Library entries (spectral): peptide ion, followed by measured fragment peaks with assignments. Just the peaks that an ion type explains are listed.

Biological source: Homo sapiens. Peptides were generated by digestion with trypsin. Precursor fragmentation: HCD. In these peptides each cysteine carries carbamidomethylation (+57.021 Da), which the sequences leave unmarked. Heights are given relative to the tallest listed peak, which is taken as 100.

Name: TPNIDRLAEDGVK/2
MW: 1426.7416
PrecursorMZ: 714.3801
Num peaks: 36
129.1020 61 y1-H2O
130.0860 53 y1-NH3
147.1127 100 y1
171.1126 24 a2
199.1074 22 b2
212.1026 15 int. PN
228.1333 6 int. NI
246.1806 15 y2
272.1349 10 int. DR
303.2020 69 y3
313.1502 8 b3
418.2288 22 y4
440.2124 8 int. PNID
541.2634 16 b5
547.2706 9 y5
563.2783 8 b10^2
591.7905 19 b11^2
615.3275 10 y11^2
618.3098 11 y6
655.3365 7 y12-NH3^2
663.8527 58 y12^2
697.3610 9 b6
705.3720 17 precursor-H2O^2
705.8642 9 precursor-NH3^2
731.3889 6 y7
881.4834 12 b8
887.4956 14 y8
982.5331 9 a9
1002.5192 14 y9
1010.5247 19 b9
1115.6028 10 y10
1125.5516 62 b10
1182.5724 58 b11
1229.6453 21 y11
1253.6464 51 a12
1281.6398 28 b12
Est. probability: 0.99